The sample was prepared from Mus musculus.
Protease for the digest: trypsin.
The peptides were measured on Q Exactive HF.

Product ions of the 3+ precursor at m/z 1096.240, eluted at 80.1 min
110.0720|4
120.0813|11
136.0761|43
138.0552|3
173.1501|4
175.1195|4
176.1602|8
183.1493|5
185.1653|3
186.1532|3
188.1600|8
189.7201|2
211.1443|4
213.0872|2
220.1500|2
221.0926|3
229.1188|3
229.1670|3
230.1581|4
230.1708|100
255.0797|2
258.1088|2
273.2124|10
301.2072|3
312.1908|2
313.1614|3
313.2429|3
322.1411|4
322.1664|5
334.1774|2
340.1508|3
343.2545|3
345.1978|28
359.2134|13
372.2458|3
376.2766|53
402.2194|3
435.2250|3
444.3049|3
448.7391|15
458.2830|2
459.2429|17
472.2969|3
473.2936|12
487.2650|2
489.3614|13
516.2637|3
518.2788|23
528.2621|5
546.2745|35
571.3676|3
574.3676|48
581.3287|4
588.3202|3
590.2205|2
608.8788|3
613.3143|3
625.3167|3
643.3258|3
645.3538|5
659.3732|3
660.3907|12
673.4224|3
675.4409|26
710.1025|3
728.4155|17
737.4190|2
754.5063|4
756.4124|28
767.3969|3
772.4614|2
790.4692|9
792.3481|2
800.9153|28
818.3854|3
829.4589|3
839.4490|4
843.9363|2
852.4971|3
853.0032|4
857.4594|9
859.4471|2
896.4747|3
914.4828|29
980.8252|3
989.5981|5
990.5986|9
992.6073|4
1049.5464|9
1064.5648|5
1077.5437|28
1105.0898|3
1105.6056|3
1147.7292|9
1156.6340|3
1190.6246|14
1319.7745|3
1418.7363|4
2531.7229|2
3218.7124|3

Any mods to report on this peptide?
Yes. Reportable: a TMT 6/10/11-plex tag on the N-terminus, a TMT 6/10/11-plex tag on K19 and a TMT 6/10/11-plex tag on K23.

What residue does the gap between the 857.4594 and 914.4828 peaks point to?
The spacing of 57.0234 matches glycine (G), whose residue mass is 57.0215.

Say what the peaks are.
immonium Y 136.0761
int(PI-CO) 183.1493
int(PI) 211.1443
int(GY) 221.0926
int(VE) 229.1188
cleaved tag 230.1708
int(QE) 258.1088
int(PIT) 312.1908
int(TGY) 322.1411
int(GYL) 334.1774
b1 345.1978
y1 376.2766
b2 402.2194
int(ITGY) 435.2250
b3 459.2429
int(DK[+229.1629]) 473.2936
y2 489.3614
a4 518.2788
b4-H2O 528.2621
b4 546.2745
y5++ 574.3676
int(DK[+229.1629]D) 588.3202
b5-H2O 625.3167
b5 643.3258
int(K[+229.1629]DW) 659.3732
y7++ 660.3907
y3 675.4409
a6 728.4155
b6 756.4124
y4-H2O 772.4614
y4 790.4692
a7 829.4589
b7-H2O 839.4490
b7 857.4594
b8-H2O 896.4747
b8 914.4828
a9 1049.5464
b9 1077.5437
y5 1147.7292
b10 1190.6246
y7 1319.7745
b12 1418.7363

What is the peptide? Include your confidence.
[+229.1629]-DGGSPITGYLVEYQEEGDK[+229.1629]DWIK[+229.1629]
Match confidence: 90%

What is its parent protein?
Titin (Ttn, A2ASS6), residues 19225 to 19247.

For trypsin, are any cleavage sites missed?
Yes; the enzyme missed 1, after K19.

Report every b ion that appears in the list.
b1, b2, b3, b4, b5, b6, b7, b8, b9, b10 and b12.